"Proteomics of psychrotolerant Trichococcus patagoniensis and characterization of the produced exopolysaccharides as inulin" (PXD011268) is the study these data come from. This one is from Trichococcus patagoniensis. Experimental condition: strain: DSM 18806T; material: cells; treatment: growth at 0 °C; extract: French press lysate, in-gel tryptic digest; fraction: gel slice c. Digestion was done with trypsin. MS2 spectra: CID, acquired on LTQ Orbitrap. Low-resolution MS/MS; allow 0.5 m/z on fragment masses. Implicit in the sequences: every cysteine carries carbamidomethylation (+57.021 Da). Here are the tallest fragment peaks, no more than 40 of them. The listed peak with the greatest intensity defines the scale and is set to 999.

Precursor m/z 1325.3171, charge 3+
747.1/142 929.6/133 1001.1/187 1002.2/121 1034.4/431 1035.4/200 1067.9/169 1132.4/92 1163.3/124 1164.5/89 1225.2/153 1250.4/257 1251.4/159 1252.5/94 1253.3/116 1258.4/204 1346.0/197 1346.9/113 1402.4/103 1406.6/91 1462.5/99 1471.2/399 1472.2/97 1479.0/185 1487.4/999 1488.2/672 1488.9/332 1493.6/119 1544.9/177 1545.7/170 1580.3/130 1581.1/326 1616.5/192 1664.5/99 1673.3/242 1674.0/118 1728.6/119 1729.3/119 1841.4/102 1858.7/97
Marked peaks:
- 1034.4: y10
- 1163.3: y11 +E
- 1250.4: y12 +S
- 1067.9: y19^2
- 1132.4: y20^2 +E
- 1253.3: y22^2 +EI
- 1346.0: y24^2 +GK
- 1402.4: y25^2 +L
- 1487.4: y27^2 +GL
- 1544.9: y28^2 +D
- 1580.3: y29^2 +A
- 1673.3: y31^2 +NA
- 1001.1: b10
- 1406.6: b26^2
- 1471.2: b27^2 +E
- 1002.2: b10 iso1
- 1035.4: y10 iso1
- 1164.5: y11 iso1
- 1251.4: y12 iso1
Best hit: MAVAEQNAADGLLGKEIEYISYDNKSEPSESTSVATR (0.90)
Mods: none
Molecular formula: C168H269N45O64S
Backbone bonds with an ion: 12 of 36
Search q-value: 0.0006
Protein match: Amino acid/amide ABC transporter substrate-binding protein (HAAT family) (C8U37_106109, A0A2T5IMD8)
Location: 55-91
Taxon: Trichococcus patagoniensis
Precursor neutral mass: 3972.929 Da
Residues the ladder does not order: M1-Q6, N7-A8, G11-L12, G14-K15, E16-I17, Y19-K25, P28-R37